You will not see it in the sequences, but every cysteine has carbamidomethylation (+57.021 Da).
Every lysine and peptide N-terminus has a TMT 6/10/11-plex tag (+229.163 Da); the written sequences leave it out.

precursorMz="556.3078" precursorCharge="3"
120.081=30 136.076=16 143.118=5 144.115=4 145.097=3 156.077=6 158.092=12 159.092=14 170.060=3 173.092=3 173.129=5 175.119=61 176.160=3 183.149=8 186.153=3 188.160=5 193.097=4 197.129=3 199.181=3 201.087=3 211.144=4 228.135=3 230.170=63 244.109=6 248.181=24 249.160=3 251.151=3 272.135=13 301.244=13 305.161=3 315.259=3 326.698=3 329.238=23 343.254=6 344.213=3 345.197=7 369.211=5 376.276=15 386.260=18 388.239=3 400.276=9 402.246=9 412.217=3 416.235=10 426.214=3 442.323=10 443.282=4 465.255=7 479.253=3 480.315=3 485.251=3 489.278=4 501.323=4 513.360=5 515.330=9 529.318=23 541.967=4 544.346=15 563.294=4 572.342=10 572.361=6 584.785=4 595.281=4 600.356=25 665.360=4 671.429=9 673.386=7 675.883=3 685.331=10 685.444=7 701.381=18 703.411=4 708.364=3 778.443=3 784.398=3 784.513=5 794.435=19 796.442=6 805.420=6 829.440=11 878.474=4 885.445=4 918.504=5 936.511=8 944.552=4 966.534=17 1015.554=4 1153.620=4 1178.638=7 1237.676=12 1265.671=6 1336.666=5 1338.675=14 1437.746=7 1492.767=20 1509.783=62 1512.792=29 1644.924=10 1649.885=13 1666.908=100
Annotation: -
First choice: not identified
Neutral mass: 1665.902 Da

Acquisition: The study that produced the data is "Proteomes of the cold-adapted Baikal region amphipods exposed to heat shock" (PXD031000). The sample: organism: Eulimnogammarus verrucosus; material: whole body; mixed conditions: heat shock (24.6 °C, 24 h), control 6 °C before and after exposition, pooled reference. The protein sample was treated with trypsin for digestion. Instrument = Q Exactive. Charge deconvolution was applied to those fragments whose charge was readable.